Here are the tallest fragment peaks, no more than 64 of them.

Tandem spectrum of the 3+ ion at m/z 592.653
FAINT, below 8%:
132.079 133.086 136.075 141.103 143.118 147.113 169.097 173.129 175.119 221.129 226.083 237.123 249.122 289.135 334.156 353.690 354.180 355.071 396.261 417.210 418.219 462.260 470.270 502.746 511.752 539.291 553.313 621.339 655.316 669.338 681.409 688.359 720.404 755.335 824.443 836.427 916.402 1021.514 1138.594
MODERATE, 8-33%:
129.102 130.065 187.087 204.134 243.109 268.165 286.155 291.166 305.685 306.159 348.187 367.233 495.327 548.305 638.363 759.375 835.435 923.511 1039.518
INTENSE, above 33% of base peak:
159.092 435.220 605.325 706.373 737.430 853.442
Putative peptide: NQKPAVVWFTGLSGSGK
Confidence in the match: 0.99
Could also be: none found
Mods: none; Share of listed intensity explained: 83%; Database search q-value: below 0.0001; Protein match: Multifunctional fusion protein (cysC, A1BAB6); Species: Paracoccus denitrificans; Precursor neutral mass: 1774.937 Da
Explained peaks:
m/z 129.102: y1-18
m/z 141.103: int. PA-28
m/z 147.113: y1
m/z 159.092: immonium W
m/z 169.097: int. PA
m/z 204.134: y2
m/z 221.129: int. FT-28
m/z 226.083: b2-17
m/z 243.109: b2
m/z 249.122: int. FT
m/z 268.165: int. PAV
m/z 286.155: int. VW
m/z 291.166: y3
m/z 306.159: int. WF-28
m/z 334.156: int. WF
m/z 348.187: y4
m/z 353.690: y8^2+
m/z 354.180: b3-17
m/z 367.233: int. PAVV
m/z 396.261: int. KPAV
m/z 417.210: y5-18
m/z 418.219: y9-18^2+
m/z 435.220: y5
m/z 462.260: b8^2+
m/z 511.752: y10-17^2+
m/z 539.291: b5
m/z 548.305: y6
m/z 553.313: int. PAVVW
m/z 605.325: y7
m/z 621.339: b6-17
m/z 638.363: b6
m/z 688.359: y8-18
m/z 706.373: y8
m/z 720.404: b7-17
m/z 737.430: b7
m/z 835.435: y9-18
m/z 853.442: y9
m/z 923.511: b8
m/z 1021.514: y10-18
m/z 1039.518: y10
m/z 1138.594: y11

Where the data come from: The sample was taken from Paracoccus denitrificans SD1. The peptides come from proteins digested with trypsin. Instrument: Orbitrap Exploris 480; fragmentation: HCD.